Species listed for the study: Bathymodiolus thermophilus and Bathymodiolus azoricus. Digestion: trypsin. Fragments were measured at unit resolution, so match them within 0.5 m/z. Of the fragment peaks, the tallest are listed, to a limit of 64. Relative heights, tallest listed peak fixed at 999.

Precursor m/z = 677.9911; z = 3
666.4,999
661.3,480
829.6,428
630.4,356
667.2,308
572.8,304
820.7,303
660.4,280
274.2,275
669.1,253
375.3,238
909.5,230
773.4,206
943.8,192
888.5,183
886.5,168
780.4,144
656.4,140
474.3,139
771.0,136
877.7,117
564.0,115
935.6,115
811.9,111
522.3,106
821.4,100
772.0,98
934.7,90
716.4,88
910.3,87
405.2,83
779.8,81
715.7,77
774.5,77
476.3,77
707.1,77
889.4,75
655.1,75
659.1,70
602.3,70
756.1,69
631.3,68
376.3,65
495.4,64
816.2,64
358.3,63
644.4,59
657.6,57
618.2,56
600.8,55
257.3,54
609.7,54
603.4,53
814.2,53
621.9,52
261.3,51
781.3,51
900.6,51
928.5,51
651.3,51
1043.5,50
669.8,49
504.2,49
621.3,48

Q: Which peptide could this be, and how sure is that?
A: LTIKDGGENDTDGNQVNNK, 99%

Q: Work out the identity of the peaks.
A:
| m/z | ion |
|---|---|
| 261.3 | y2 |
| 375.3 | y3 |
| 376.3 | y3 iso1 |
| 474.3 | y4 |
| 495.4 | y9++ |
| 522.3 | b10++ |
| 564.0 | b11-H2O++ |
| 572.8 | b11++ |
| 602.3 | y5 |
| 630.4 | b12++ |
| 716.4 | y6 |
| 771.0 | b15-H2O++ |
| 773.4 | y7 |
| 774.5 | y7 iso1 |
| 779.8 | b15++ or y15-H2O++ |
| 829.6 | b16++ |
| 877.7 | b17-H2O++ |
| 886.5 | b17++ |
| 888.5 | y8 |
| 889.4 | y8 iso1 |
| 909.5 | y17++ |
| 928.5 | b9 |
| 934.7 | b18-H2O++ |
| 943.8 | b18++ |
| 1043.5 | b10 |

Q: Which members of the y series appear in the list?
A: y2, y3, y4, y5, y6, y7, y8, y9 and y17.

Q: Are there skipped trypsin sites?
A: Yes, 1: after K4.

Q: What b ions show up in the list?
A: b9, b10, b11, b12, b16, b17 and b18.

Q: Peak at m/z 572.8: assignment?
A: Identity of m/z 572.8: b11++ - the first 11 residues (LTIKDGGENDT), charge 2+.